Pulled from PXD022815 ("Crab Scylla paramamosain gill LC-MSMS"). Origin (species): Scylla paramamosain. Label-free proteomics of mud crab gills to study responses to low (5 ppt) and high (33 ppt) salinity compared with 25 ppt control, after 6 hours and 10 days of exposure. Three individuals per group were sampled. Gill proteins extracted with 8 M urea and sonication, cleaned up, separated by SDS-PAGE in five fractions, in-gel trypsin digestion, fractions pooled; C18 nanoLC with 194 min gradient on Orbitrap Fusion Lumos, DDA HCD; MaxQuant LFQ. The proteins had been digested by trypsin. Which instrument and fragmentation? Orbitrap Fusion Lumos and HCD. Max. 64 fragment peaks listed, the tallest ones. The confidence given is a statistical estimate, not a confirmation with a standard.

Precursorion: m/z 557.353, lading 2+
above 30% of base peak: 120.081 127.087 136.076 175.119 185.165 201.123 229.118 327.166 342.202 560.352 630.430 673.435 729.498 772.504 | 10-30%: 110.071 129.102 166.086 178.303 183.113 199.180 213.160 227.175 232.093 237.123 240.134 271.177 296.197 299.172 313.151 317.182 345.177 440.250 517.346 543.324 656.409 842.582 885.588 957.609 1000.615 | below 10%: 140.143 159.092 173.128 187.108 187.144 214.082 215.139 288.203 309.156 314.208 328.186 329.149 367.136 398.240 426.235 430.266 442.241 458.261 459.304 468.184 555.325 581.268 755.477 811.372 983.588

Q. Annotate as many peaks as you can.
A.
  175.119 y1 +R
  288.203 y2 +L
  459.304 y3 +K[+43.0058]
  560.352 y4 +T
  673.435 y5 +I
  772.504 y6 +V
  885.588 y7 +L
  1000.615 y8 +D
  229.118 b2 +LD
  342.202 b3 +L
  271.177 y2-NH3
  543.324 y4-NH3
  656.409 y5-NH3
  755.477 y6-NH3
  983.588 y8-NH3
  201.123 a2
  314.208 a3
  328.186 int. DLV

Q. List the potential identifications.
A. LDLVITK[+43.0058]LR
Posterior probability: 90%

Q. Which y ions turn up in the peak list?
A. y1, y2, y3, y4, y5, y6, y7 and y8.